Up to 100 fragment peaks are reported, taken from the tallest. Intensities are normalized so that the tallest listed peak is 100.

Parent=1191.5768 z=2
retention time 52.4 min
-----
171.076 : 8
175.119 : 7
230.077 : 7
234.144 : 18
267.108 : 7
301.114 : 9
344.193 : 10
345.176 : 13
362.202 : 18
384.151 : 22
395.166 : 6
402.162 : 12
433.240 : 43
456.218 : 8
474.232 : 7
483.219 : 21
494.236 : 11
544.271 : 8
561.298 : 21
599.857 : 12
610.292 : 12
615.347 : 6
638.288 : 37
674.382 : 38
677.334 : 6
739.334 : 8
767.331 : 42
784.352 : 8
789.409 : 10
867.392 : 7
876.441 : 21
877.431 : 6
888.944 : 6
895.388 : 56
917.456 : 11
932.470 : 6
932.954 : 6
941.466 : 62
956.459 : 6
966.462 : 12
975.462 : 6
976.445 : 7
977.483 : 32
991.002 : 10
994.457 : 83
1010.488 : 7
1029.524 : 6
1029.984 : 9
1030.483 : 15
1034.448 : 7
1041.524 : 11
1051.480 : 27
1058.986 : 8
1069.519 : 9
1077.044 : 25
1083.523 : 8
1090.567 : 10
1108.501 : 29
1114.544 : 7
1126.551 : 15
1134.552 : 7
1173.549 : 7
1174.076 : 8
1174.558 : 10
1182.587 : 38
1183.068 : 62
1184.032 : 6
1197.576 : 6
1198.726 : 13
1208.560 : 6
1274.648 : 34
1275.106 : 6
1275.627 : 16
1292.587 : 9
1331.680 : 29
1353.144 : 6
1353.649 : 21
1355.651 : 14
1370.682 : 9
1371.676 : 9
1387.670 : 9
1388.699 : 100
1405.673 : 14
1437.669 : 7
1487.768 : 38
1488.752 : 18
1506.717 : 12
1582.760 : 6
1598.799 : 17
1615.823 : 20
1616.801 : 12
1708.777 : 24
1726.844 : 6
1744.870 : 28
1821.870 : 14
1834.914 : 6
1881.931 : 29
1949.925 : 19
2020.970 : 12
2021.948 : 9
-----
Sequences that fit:
1. N(+0.98)NATVHEQVGGPSLTSDLQAQSK (about even, 55%)
2. NN(+0.98)ATVHEQVGGPSLTSDLQAQSK (about even, 45%)
Taxon: Homo sapiens
Precursor neutral mass: 2381.139 Da
Peak assignments, taking the likeliest candidate:
y2	234.144
y3	362.202
y4	433.240
y5	561.298
y6	674.382
y7	789.409
y8	876.441
y9	977.483
y10	1090.567
y12	1274.648
y13	1331.680
y14	1388.699
y15	1487.768
y16	1615.823
y17	1744.870
y18	1881.931
y18²⁺	941.466
y19²⁺	991.002
y20²⁺	1041.524
y21²⁺	1077.044
b2	230.077
b3	301.114
b4	402.162
b6	638.288
b7	767.331
b8	895.388
b9	994.457
b10	1051.480
b11	1108.501
b13	1292.587
b14	1405.673
b15	1506.717
b17	1708.777
b18	1821.870
b19	1949.925
b19²⁺	975.462
b20	2020.970
y3-H2O	344.193
y3-NH3	345.176
y5-NH3	544.271
y14-H2O	1370.682
y14-NH3	1371.676
y16-NH3	1598.799
y17-H2O	1726.844
y18-H2O²⁺	932.470
y18-NH3²⁺	932.954
b4-H2O	384.151
b5-H2O	483.219
b9-H2O	976.445
b10-NH3	1034.448
b14-H2O	1387.670
b19-H2O²⁺	966.462
a6	610.292
a7	739.334
a8	867.392
precursor-NH3²⁺	1183.068
int(HE)	267.108
int(HEQ)	395.166
int(VHEQ)	494.236

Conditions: This one is from Homo sapiens. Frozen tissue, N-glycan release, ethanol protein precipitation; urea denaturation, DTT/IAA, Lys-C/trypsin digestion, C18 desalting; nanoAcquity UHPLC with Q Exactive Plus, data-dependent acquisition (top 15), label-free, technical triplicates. Proteolysis: trypsin. How were the ions fragmented? By HCD.